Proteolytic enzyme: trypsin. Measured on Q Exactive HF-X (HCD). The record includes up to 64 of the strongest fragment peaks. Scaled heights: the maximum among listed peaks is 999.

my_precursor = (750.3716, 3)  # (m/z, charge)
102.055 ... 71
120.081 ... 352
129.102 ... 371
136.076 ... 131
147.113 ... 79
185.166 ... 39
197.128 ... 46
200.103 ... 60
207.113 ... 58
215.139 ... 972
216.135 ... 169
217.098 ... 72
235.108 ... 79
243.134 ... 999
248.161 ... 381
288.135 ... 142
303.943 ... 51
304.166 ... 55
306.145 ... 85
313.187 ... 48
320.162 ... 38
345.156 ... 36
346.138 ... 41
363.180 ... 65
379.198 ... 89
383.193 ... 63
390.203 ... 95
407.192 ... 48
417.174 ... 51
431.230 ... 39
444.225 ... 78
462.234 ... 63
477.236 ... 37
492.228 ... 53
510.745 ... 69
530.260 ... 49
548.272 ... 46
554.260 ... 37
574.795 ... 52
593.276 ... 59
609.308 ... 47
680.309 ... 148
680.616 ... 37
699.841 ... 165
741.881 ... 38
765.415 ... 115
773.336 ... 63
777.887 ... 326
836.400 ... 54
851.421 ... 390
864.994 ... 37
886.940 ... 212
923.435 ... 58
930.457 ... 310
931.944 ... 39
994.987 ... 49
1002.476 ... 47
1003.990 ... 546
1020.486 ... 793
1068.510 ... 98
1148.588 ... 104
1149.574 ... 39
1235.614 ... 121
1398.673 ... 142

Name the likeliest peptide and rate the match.
LEFSAFGVYSKPSGVSTEDTK
Posterior probability: 0.99

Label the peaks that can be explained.
102.06 = immonium E; 120.08 = immonium F; 129.10 = y1-H2O; 136.08 = immonium Y; 147.11 = y1; 207.11 = internal-FS-CO; 215.14 = a2; 216.14 = internal-SK; 217.10 = internal-FS-H2O; 235.11 = internal-FS; 243.13 = b2; 248.16 = y2; 288.14 = y5-H2O^2+; 304.17 = internal-FGV; 306.15 = internal-FSA; 313.19 = internal-SKP; 320.16 = internal-GVY; 379.20 = internal-YSK; 390.20 = b3; 407.19 = internal-GVYS; 477.24 = b4; 492.23 = y4; 510.75 = y10^2+; 530.26 = b5-H2O; 548.27 = b5; 574.80 = y11^2+; 593.28 = y5; 609.31 = y12-H2O^2+; 680.31 = y6; 699.84 = y13^2+; 777.89 = y15^2+; 836.40 = y8; 886.94 = y17^2+; 923.44 = y9; 930.46 = y18^2+; 994.99 = y19-H2O^2+; 1002.48 = y10-H2O; 1003.99 = y19^2+; 1020.49 = y10; 1068.51 = y20^2+; 1148.59 = y11; 1235.61 = y12; 1398.67 = y13